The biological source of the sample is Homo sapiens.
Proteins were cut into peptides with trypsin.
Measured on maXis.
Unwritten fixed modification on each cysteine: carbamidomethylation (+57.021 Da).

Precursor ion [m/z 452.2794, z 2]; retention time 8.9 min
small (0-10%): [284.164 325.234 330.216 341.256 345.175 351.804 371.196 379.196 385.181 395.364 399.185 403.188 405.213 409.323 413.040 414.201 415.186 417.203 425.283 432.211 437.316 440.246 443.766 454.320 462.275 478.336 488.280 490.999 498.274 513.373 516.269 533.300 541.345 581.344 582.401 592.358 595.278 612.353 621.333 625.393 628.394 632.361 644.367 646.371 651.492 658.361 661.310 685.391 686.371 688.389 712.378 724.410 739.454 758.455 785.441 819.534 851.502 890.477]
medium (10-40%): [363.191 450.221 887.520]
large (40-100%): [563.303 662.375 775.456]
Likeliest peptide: KLVLSSEK, 0.90
Mass error: +0.6 ppm; Explained intensity: 64%; Backbone bonds with an ion: 6 of 7; Measured neutral mass: 902.544 Da; Stretches of unproven order: E7-K8
Annotation:
  662.375 y6
  775.456 y7
  563.303 y5
  450.221 y4
  363.191 y3
  341.256 b3
  443.766 precursor-NH3²⁺
  644.367 y6-H2O
  432.211 y4-H2O
  628.394 b6
  345.175 y3-H2O
  437.316 b4-NH3